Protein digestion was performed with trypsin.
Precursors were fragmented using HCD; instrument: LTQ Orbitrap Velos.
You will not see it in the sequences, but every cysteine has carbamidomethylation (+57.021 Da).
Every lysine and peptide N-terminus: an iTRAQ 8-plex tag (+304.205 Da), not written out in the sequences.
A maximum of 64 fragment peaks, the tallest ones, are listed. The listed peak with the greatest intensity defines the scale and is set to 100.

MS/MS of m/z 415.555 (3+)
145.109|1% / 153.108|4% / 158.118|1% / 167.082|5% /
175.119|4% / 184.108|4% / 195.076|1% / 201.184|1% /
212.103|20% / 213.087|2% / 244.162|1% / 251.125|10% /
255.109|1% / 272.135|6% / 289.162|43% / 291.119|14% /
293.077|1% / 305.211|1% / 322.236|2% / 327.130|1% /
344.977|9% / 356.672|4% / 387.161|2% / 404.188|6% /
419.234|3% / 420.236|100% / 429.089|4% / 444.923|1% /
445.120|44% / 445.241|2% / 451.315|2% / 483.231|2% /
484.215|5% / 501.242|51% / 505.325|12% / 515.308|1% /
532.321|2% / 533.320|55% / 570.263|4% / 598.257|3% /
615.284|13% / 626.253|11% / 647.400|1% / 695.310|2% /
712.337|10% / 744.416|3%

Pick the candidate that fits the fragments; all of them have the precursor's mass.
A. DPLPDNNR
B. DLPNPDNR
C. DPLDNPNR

The answer is B. How many b and y ions does each candidate match? 4 for A, 11 for B and 4 for C.

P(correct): 0.99
Fragment ions: 175.119 [y1], 184.108 [int PN-CO], 212.103 [int PN], 213.087 [int PD], 251.125 [y4 2+], 272.135 [y2-NH3], 289.162 [y2], 305.211 [tag ion], 327.130 [int NPD], 356.672 [y6 2+], 387.161 [y3-NH3], 404.188 [y3], 420.236 [b1], 483.231 [y4-H2O], 484.215 [y4-NH3], 501.242 [y4], 505.325 [a2], 515.308 [b2-H2O], 533.320 [b2], 598.257 [y5-NH3], 615.284 [y5], 695.310 [y6-NH3], 712.337 [y6], 744.416 [b4]